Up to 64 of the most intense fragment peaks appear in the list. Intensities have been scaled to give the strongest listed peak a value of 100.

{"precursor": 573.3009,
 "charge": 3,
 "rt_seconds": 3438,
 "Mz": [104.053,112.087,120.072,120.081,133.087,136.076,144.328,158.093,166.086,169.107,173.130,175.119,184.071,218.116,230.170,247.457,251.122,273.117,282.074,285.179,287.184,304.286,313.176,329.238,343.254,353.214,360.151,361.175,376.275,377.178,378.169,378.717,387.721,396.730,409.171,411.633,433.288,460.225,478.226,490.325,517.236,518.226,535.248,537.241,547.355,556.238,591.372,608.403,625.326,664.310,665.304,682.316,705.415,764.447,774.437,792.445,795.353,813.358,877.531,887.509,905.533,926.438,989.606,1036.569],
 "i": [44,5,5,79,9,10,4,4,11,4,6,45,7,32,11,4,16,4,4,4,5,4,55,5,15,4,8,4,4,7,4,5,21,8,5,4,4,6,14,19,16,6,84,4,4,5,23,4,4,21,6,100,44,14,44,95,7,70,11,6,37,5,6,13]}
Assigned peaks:
| m/z | ion |
|---|---|
| 104.053 | M immonium |
| 112.087 | R-NH3 immonium |
| 120.081 | F immonium |
| 158.093 | y1-NH3 |
| 175.119 | y1 |
| 230.170 | intact tag |
| 273.117 | y2-NH3 |
| 343.254 | b1 |
| 360.151 | y3-NH3 |
| 377.178 | y3 |
| 478.226 | y4 |
| 490.325 | b2 |
| 517.236 | y5-H2O |
| 518.226 | y5-NH3 |
| 535.248 | y5 |
| 591.372 | b3 |
| 664.310 | y6-H2O |
| 682.316 | y6 |
| 705.415 | b4 |
| 764.447 | a5 |
| 774.437 | b5-H2O |
| 792.445 | b5 |
| 795.353 | y7-H2O |
| 813.358 | y7 |
| 877.531 | a6 |
| 905.533 | b6 |
| 926.438 | y8 |
| 1036.569 | b7 |
Sequence: [TMT6plex]-IFTNSLMFGTSDR
ID confidence: 0.99
Theoretical neutral mass: 1716.8708 Da
Precursor error: +5.9 ppm
Intensity explained: 74%
Bond coverage: 11 of 12
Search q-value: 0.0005
Protein match: Somatotropin (Gh1, P01244)
Organism: Rattus norvegicus
Precursor neutral mass: 1716.881 Da

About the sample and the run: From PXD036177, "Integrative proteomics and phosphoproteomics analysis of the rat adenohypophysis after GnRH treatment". Sampled organism(s): Rattus norvegicus. Experimental condition: material: adenohypophysis; multiplexed conditions: negative control and GnRH (gonadorelin) treated. Peptides were produced with trypsin as the protease. Data were collected with HCD fragmentation on Q Exactive HF.